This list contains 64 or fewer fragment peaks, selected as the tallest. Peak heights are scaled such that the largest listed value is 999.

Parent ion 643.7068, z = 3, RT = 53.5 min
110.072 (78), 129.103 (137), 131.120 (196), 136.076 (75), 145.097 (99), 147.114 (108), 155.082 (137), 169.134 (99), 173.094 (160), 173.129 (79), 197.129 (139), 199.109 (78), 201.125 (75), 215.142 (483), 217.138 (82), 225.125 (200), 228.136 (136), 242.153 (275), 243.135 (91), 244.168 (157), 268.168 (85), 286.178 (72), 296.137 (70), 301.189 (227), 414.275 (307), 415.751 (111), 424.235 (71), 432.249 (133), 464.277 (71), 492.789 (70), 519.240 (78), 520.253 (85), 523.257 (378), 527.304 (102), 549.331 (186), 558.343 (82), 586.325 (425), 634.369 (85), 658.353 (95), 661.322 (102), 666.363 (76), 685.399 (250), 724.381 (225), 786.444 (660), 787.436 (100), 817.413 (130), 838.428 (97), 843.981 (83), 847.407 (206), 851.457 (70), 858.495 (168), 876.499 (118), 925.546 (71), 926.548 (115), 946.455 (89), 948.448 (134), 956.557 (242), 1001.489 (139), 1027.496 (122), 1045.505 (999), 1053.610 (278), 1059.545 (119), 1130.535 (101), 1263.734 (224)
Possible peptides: {"EIGTHKPLPGITVGDIGPK": "99%"}
Modified residues: none
Precursor mass error: +13.2 ppm
Backbone bonds with an ion: 11 of 18
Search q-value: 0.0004
Protein: Peroxisomal acyl-coenzyme A oxidase 1 (ACOX1, Q15067)
Location: 211-229
Taxon: Homo sapiens
Observed mass: 1928.099 Da
Order not shown by the fragments: E1-I2, G3-K6, P7-L8, G10-I11, G14-D15
Identified fragments: 110.07 immonium H; 129.10 y1-18; 147.11 y1; 155.08 internal-PG; 173.13 internal-TV-28; 201.13 internal-TV; 215.14 a2; 225.13 b2-18; 243.14 b2; 244.17 y2; 268.17 internal-LPG; 296.14 internal-GTH; 301.19 y3; 414.28 y4; 424.24 internal-GTHK; 520.25 b5-18; 527.30 y11^2+; 586.33 y6; 666.36 b6; 685.40 y7; 786.44 y8; 843.98 y17^2+; 858.50 b8-18; 876.50 b8; 956.56 y10; 1053.61 y11; 1263.73 y13
Another precursor seems to contribute: LQPTWNDLGDK (2+, m/z 643.83): 242.15 b2; 432.25 y4; 661.32 y6; 847.41 y7; 948.45 y8; 1045.51 y9

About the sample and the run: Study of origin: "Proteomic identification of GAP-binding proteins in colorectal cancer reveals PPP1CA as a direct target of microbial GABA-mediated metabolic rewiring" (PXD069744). Sample origin: Homo sapiens. Sample conditions: strain: RKO; material: cell lysate; health: colorectal cancer; treatment: vehicle (DMSO). Digestion protease: trypsin. Precursors were fragmented using HCD; instrument: Orbitrap Fusion Lumos.